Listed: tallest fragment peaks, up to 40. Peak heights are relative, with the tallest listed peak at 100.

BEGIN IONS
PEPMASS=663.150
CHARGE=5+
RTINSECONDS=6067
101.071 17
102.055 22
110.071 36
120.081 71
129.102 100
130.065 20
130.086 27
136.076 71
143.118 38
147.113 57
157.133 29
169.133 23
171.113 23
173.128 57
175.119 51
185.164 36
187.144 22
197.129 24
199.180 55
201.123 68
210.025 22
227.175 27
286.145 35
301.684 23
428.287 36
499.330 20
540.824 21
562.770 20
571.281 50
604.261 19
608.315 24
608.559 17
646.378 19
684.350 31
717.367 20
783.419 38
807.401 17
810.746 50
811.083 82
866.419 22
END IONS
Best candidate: TFHGAGLVVPVDKNDVGYRELPETDADLKR
Reliability: 60%
Other possibilities: other, probability 40%
Annotated peaks: [(811.083, "y21+++ iso1"), (136.076, "immonium Y"), (120.081, "immonium F"), (175.119, "y1"), (810.746, "y21+++"), (783.419, "b8"), (110.071, "immonium H"), (684.350, "b7"), (301.684, "y5++"), (102.055, "immonium E")]

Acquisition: Sample from Homo sapiens. Sample conditions: strain: primary erythroid progenitor (CFU-E) cells; material: whole cell lysate; clinical group: healthy donor; treatment: unstimulated, growth factor deprived; method: label-free LC-MS/MS, Q Exactive. The proteins had been digested by trypsin. Spectra were acquired by HCD fragmentation.